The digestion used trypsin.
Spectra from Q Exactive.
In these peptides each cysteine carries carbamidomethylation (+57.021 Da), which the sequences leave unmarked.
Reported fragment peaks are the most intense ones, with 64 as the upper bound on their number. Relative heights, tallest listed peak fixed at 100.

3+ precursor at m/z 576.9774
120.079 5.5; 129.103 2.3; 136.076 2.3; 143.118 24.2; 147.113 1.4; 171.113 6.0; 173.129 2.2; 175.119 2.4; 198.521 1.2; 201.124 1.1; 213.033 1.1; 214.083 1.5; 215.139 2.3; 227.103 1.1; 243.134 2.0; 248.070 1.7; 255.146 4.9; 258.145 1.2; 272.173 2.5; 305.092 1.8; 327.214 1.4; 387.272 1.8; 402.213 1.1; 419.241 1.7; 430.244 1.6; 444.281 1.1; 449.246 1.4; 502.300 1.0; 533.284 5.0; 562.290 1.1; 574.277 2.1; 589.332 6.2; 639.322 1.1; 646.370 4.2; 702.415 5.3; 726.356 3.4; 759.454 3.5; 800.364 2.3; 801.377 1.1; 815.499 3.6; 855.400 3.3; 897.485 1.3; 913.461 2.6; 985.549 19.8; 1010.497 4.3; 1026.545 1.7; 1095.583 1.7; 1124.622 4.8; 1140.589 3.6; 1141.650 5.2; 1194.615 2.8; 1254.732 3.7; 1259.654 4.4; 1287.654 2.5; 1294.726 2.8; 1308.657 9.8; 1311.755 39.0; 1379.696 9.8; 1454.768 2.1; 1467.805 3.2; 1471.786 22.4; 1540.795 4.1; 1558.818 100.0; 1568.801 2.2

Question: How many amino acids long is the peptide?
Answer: 15 residues in total.

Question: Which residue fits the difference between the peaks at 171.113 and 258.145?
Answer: A difference of 87.032 is observed; it matches serine (S), residue mass 87.032.

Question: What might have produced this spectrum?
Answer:
  GISCGIRPEILNFPR | 0.99

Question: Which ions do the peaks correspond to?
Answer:
- 120.079: Imm-F
- 143.118: a2
- 171.113: b2
- 173.129: internal IS-CO
- 175.119: y1
- 201.124: internal IS
- 215.139: internal EI-CO
- 227.103: internal PE
- 243.134: internal EI
- 248.070: internal SC
- 255.146: y2-NH3
- 258.145: b3
- 272.173: y2
- 305.092: internal SCG
- 327.214: internal GIR
- 402.213: y3-NH3
- 419.241: y3
- 533.284: y4
- 646.370: y5
- 759.454: y6
- 985.549: y8
- 1124.622: y9-NH3
- 1141.650: y9
- 1254.732: y10
- 1294.726: y11-NH3
- 1311.755: y11
- 1454.768: y12-NH3
- 1471.786: y12
- 1540.795: y13-H2O
- 1558.818: y13

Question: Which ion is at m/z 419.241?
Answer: Peak m/z 419.241 -> y3: the last 3 residues (FPR), charge 1+.